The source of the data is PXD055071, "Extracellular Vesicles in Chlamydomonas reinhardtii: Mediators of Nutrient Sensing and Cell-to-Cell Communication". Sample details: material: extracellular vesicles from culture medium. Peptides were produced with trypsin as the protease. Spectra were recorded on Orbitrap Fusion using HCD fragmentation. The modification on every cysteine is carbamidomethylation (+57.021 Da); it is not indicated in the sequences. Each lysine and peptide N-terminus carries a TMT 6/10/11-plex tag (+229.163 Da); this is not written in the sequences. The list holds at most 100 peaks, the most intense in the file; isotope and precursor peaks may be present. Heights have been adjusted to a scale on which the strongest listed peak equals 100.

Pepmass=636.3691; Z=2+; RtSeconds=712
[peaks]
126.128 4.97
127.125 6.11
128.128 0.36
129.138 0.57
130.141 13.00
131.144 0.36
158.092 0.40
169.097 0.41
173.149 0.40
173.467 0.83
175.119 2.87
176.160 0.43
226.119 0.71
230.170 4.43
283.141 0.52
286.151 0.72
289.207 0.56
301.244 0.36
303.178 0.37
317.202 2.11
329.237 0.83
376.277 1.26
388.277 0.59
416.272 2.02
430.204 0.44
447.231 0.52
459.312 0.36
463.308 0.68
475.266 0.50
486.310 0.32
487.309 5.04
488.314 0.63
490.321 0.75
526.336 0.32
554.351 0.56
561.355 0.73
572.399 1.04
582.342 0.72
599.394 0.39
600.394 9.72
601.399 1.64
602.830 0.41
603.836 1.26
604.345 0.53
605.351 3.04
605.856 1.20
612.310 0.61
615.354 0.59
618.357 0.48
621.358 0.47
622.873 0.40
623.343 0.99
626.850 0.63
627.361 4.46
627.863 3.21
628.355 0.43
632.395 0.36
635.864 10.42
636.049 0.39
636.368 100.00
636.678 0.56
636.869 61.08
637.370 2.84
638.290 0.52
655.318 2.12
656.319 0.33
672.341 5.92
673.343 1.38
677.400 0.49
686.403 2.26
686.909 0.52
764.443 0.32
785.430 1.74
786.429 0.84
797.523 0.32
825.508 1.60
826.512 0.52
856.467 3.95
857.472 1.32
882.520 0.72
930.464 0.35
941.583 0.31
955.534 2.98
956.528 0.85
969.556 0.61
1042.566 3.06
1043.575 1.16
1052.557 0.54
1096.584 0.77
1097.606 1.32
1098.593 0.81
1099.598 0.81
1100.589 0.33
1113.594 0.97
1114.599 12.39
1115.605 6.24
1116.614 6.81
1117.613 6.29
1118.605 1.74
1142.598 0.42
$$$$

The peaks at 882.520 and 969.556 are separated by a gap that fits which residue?
The peaks are 87.036 apart, matching serine (S) with residue mass 87.032.

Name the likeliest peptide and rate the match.
SVALPQGSQR (confidence 99%)

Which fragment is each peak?
- 175.119: y1
- 303.178: y2
- 447.231: y4
- 672.341: y6
- 785.430: y7
- 856.467: y8
- 955.534: y9
- 317.202: b1
- 416.272: b2
- 487.309: b3
- 600.394: b4
- 825.508: b6
- 882.520: b7
- 969.556: b8
- 1097.606: b9
- 158.092: y1-NH3
- 286.151: y2-NH3
- 430.204: y4-NH3
- 655.318: y6-NH3
- 289.207: a1
- 388.277: a2
- 459.312: a3
- 572.399: a4
- 627.361: precursor-H2O++
- 636.368: precursor++
- 226.119: internal PQ
- 283.141: internal PQG
- 230.170: tag ion
- 126.128: reporter ion
- 127.125: reporter ion
- 128.128: reporter ion
- 129.138: reporter ion
- 130.141: reporter ion
- 131.144: reporter ion
- 488.314: b3 iso1
- 601.399: b4 iso1
- 627.863: precursor-H2O++ iso1
- 636.869: precursor++ iso1
- 637.370: precursor++ iso2
- 656.319: y6-NH3 iso1
- 673.343: y6 iso1
- 786.429: y7 iso1
- 826.512: b6 iso1
- 857.472: y8 iso1

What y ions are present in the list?
y1, y2, y4, y6, y7, y8 and y9.

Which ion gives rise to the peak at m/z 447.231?
The ion y4 accounts for m/z 447.231: the last 4 residues (GSQR), charge 1+.

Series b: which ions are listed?
b1, b2, b3, b4, b6, b7, b8 and b9.